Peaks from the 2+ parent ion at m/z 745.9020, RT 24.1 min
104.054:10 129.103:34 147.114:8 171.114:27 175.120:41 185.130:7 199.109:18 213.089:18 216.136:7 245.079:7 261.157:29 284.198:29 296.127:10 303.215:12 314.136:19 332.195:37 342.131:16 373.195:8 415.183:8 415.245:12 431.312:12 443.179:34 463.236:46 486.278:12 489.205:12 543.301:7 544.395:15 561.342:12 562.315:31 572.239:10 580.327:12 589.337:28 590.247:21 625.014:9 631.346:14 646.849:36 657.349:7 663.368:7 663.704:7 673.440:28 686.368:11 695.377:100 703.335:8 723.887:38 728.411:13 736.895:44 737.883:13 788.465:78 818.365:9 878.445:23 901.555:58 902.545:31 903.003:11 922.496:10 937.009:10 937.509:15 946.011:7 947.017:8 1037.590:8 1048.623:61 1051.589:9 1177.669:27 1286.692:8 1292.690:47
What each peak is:
- y1, 175.12
- y2, 303.22
- y3, 431.31
- y4, 544.40
- y5, 673.44
- y6, 788.47
- y7, 901.56
- y8, 1048.62
- y9, 1177.67
- y9++, 589.34
- y10, 1292.69
- y10++, 646.85
- y11++, 695.38
- b2, 199.11
- b3, 314.14
- b4, 443.18
- b5, 590.25
- b6, 703.34
- b7, 818.37
- y9-H2O++, 580.33
- y11-H2O++, 686.37
- b3-H2O, 296.13
- b5-H2O, 572.24
- a2, 171.11
- a4, 415.18
- precursor-H2O++, 736.90
- internal-PD, 213.09
- internal-DE, 245.08
- internal-PDE, 342.13
- internal-PDEF, 489.21
Best candidate: TPDEFIDELKKR [firm]
Modified residues: none; Theoretical neutral mass: 1489.7777 Da; Bond coverage: 11 of 11; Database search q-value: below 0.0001; Protein match: Uncharacterized protein (C3Y92_02875, A0A4P6HMB9); Residues: 7-18; Precursor neutral mass: 1489.789 Da

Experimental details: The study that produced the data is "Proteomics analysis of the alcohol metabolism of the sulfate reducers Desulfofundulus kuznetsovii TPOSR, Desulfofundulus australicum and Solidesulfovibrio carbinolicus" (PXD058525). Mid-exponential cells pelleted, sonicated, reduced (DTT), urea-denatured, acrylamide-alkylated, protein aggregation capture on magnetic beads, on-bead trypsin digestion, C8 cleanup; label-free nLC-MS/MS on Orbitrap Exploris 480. The sample: material: cells; genotype: wild type; treatment: electron donor: ethanol; dose: 20 mM; medium: sulfate basal medium with cobalt and vitamin B12; time: mid-exponential phase. The enzyme used for digestion was trypsin. Instrument: Orbitrap Exploris 480 (fragmentation by HCD).